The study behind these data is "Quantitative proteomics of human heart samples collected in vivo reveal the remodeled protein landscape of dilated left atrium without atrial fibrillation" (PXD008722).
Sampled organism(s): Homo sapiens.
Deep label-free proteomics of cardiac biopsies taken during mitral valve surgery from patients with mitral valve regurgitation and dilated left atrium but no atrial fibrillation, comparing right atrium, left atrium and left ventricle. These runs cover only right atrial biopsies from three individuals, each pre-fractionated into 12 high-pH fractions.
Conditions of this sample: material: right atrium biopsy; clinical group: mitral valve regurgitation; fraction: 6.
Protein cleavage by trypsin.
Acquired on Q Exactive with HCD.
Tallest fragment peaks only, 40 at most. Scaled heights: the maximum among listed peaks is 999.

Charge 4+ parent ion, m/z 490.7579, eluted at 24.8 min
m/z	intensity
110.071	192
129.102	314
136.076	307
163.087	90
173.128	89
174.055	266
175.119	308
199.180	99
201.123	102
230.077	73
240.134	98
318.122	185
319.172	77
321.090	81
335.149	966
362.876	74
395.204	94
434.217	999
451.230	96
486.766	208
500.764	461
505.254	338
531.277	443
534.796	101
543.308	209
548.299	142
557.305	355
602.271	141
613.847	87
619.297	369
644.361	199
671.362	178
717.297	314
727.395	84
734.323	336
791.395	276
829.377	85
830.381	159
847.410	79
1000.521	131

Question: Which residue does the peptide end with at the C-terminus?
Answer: The residue is arginine (R).

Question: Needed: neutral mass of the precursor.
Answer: (m/z − 1.00728) × 4 = 1959.002 Da.

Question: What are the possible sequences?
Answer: KEHGGKYTVILDNAVC[+57.0215]R, probability 99%

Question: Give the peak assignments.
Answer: H immonium (110.071) | Y immonium (136.076) | int TV-CO (173.128) | y1 (175.119) | int TV (201.123) | int DN (230.077) | b2-H2O (240.134) | y2-NH3 (318.122) | b6^2 (319.172) | y2 (335.149) | b3 (395.204) | y3 (434.217) | b8^2 (451.230) | b9^2 (500.764) | y4 (505.254) | b10-H2O^2 (548.299) | b10^2 (557.305) | y5-NH3 (602.271) | b11^2 (613.847) | y5 (619.297) | b12^2 (671.362) | y6-NH3 (717.297) | y6 (734.323) | y7-NH3 (830.381) | y7 (847.410) | b9 (1000.521)